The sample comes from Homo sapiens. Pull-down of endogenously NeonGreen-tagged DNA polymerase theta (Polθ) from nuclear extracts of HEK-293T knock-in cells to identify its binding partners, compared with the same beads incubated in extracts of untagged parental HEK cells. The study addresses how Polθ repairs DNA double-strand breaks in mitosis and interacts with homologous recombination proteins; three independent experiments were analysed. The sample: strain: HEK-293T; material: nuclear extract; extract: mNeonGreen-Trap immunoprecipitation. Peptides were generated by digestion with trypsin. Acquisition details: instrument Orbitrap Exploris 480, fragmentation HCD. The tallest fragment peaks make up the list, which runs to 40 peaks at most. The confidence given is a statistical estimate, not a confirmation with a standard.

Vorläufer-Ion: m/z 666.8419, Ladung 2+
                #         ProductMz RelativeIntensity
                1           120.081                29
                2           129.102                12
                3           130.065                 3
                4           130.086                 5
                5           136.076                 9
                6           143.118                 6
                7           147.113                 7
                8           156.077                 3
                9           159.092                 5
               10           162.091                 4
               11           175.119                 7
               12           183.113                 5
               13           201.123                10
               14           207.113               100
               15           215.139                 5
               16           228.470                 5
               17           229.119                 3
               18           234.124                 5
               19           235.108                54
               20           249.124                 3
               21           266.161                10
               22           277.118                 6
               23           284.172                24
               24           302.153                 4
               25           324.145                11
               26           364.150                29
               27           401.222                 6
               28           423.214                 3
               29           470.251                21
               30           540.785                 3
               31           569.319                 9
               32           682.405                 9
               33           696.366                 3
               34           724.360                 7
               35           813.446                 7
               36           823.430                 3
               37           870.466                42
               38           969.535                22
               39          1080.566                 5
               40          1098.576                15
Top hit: SFEVGMLVWHK - 0.99
Modified residues: none
Elemental formula: C63H93N15O15S
Theoretical neutral mass: 1331.6696 Da
Matched intensity: 88%
Backbone bonds with an ion: 9 of 10
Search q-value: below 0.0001
From protein: PWWP domain-containing DNA repair factor 3A (PWWP3A, Q2TAK8)
Location: 408-418
Order not shown by the fragments: S1-F2
Labelled peaks: 147.11 is y1 | 284.17 is y2 | 470.25 is y3 | 569.32 is y4 | 682.41 is y5 | 813.45 is y6 | 870.47 is y7 | 969.54 is y8 | 1098.58 is y9 | 235.11 is b2 | 364.15 is b3 | 129.10 is y1-H2O | 130.09 is y1-NH3 | 266.16 is y2-H2O | 1080.57 is y9-H2O | 540.79 is y9-H2O²⁺ | 207.11 is a2 | 201.12 is int(EV-CO) | 229.12 is int(EV) | 249.12 is int(FE-CO) | 277.12 is int(FE) | 302.15 is int(GML) | 324.15 is int(WH) | 401.22 is int(VGML) | 423.21 is int(VWH) | 120.08 is imm. F | 159.09 is imm. W